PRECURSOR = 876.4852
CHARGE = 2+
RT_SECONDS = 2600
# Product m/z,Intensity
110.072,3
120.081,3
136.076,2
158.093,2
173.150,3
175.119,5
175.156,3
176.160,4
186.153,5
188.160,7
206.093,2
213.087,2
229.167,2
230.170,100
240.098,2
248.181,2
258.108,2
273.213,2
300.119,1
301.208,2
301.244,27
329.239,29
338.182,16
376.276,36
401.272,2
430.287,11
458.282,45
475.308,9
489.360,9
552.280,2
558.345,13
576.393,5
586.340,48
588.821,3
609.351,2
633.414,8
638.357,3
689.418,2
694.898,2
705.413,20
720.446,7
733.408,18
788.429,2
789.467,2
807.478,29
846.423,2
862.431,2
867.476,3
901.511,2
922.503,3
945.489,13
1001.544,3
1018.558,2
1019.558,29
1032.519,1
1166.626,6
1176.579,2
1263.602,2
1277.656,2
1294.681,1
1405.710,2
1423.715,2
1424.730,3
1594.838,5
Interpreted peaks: 120.081 is immonium F | 213.087 is int(PD) | 230.170 is intact tag | 240.098 is int(EQ-18) | 258.108 is int(EQ) | 300.119 is int(PDS) | 301.244 is a1 | 329.239 is b1 | 376.276 is y1 | 430.287 is a2 | 458.282 is b2 | 489.360 is y2 | 558.345 is a3 | 576.393 is y3 | 586.340 is b3 | 633.414 is y4 | 705.413 is a4 | 720.446 is y5 | 733.408 is b4 | 789.467 is y6-18 | 807.478 is y6 | 867.476 is precursor-18^2 | 922.503 is y7 | 945.489 is b6 | 1001.544 is y8-18 | 1019.558 is y8 | 1032.519 is b7 | 1166.626 is y9 | 1176.579 is b9 | 1263.602 is b10 | 1277.656 is y10-17 | 1294.681 is y10 | 1405.710 is y11-18 | 1423.715 is y11 | 1424.730 is y11 isotope
First choice: [TMT6plex]-VEQFPDSSGSLK[TMT6plex] - 99%
Modifications: a TMT 6/10/11-plex tag on the N-terminus and a TMT 6/10/11-plex tag on K12 | Mass error: +2.9 ppm | Explained intensity: 83% | Bond coverage: 11 of 11 | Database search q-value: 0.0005 | Protein's organism: Mus musculus | Measured neutral mass: 1750.956 Da | Residues whose order the peaks leave open: none

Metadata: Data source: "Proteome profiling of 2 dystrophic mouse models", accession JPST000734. The sample originates from Mus musculus. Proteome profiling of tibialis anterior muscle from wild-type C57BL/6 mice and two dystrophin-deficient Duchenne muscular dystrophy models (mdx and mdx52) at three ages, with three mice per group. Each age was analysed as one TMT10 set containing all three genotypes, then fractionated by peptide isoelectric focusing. enzyme=trypsin. Tandem mass spectra were obtained on Q Exactive by means of HCD fragmentation.